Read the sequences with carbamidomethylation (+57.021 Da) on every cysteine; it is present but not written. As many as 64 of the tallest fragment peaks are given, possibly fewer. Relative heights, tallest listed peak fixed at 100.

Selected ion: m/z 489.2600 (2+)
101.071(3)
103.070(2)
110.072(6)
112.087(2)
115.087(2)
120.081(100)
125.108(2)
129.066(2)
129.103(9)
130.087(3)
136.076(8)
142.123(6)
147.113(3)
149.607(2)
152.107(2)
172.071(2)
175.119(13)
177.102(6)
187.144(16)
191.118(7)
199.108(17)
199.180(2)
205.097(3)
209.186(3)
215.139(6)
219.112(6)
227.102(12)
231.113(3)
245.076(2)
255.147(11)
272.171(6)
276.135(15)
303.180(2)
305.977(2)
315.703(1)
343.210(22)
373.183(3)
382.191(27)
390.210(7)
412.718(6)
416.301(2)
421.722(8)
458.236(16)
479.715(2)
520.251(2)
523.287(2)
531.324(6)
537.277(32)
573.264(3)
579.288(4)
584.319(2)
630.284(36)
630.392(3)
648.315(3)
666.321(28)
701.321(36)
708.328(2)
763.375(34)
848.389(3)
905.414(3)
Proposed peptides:
1) LTPEFSQR [good]
Mods: none | Theoretical neutral mass: 976.4978 Da | Share of listed intensity explained: 53% | Bond coverage: 6 of 7 | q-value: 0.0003 | Source protein: Glutathione S-transferase LANCL1 (LANCL1, O43813) | Location: 28-35 | Neutral mass: 976.505 Da | Residues the ladder does not order: L1-T2
What each peak is:
m/z 101.071: immonium Q
m/z 112.087: immonium R-NH3
m/z 120.081: immonium F
m/z 175.119: y(1)
m/z 187.144: a(2)
m/z 199.108: int(TP)
m/z 215.139: b(2)
m/z 227.102: int(PE)
m/z 303.180: y(2)
m/z 373.183: y(3)-NH3
m/z 382.191: y(6)^2
m/z 390.210: y(3)
m/z 520.251: y(4)-NH3
m/z 537.277: y(4)
m/z 648.315: y(5)-H2O
m/z 666.321: y(5)
m/z 763.375: y(6)

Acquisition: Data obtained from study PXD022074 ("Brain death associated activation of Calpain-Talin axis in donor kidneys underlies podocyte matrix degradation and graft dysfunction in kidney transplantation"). Organism(s): Homo sapiens. Conditions of this sample: run type: fraction series; material: kidney cortex biopsy, pooled; fraction: gel slice 15. Enzymatic digestion was performed using trypsin. The instrument used was Q Exactive HF.